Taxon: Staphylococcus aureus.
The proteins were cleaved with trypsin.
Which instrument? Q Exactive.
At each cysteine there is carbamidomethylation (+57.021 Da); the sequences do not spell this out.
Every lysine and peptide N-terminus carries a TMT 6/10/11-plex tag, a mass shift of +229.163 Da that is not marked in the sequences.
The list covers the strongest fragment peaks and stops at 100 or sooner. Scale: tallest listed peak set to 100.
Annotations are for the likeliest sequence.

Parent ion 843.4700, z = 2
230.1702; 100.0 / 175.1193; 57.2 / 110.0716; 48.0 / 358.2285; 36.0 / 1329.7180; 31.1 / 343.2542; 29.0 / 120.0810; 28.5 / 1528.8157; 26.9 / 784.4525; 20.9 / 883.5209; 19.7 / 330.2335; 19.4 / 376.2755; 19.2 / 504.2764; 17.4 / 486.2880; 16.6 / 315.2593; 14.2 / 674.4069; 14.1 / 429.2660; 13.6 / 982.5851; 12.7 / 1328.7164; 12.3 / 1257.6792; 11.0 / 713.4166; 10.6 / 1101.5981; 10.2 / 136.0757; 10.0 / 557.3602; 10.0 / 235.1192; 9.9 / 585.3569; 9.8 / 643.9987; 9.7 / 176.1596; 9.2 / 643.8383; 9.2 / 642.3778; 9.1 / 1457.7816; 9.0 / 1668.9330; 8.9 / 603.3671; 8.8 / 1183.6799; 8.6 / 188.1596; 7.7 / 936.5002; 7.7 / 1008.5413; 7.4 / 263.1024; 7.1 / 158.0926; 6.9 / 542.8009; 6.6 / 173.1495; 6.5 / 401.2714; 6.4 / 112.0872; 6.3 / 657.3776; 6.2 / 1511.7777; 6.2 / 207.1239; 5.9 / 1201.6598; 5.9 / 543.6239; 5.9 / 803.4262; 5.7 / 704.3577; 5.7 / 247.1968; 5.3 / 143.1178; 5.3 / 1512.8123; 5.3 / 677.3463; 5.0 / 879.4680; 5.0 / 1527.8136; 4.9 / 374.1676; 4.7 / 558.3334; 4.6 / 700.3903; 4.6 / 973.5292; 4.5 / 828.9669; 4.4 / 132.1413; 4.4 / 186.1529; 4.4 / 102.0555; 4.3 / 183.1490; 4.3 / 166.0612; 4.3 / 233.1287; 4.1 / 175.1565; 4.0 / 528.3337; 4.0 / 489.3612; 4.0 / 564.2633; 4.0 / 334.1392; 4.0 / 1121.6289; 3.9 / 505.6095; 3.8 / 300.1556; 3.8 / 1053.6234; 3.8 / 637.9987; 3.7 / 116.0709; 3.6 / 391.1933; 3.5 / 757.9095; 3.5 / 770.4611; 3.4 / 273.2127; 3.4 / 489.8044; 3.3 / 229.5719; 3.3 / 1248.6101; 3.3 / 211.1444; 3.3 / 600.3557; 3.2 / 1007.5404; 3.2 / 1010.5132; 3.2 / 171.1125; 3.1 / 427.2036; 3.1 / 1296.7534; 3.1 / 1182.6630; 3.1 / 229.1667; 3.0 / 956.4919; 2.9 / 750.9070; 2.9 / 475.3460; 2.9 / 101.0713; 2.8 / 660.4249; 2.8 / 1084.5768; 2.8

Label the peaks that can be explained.
175.1193 is y1+ | 391.1933 is y3+ | 504.2764 is y4+ | 704.3577 is y6+ | 803.4262 is y7+ | 973.5292 is y9+ | 1101.5981 is y11+ | 1257.6792 is y13+ | 1328.7164 is y14+ | 358.2285 is b1+ | 429.2660 is b2+ | 486.2880 is b3+ | 585.3569 is b4+ | 642.3778 is b5+ | 713.4166 is b6+ | 784.4525 is b7+ | 883.5209 is b8+ | 982.5851 is b9+ | 1053.6234 is b10+ | 1182.6630 is b11+ | 158.0926 is y1-NH3+ | 374.1676 is y3-NH3+ | 330.2335 is a1+ | 401.2714 is a2+ | 557.3602 is a4+ | 300.1556 is internal VAE | 101.0713 is imm(Q) | 102.0555 is imm(E) | 112.0872 is imm(R-NH3) | 230.1702 is whole tag

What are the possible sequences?
* QAGVGAAVVAELSER | 99%

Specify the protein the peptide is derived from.
Pyruvate dehydrogenase E1 component subunit beta (pdhB, P0A0A3), residues 266 to 280; number of other genes with the same peptide: 2.

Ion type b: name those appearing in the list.
b1, b2, b3, b4, b5, b6, b7, b8, b9, b10 and b11.

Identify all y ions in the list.
y1, y3, y4, y6, y7, y9, y11, y13 and y14.

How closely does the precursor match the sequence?
Error in ppm: -3.3 (calculated m/z 843.4728).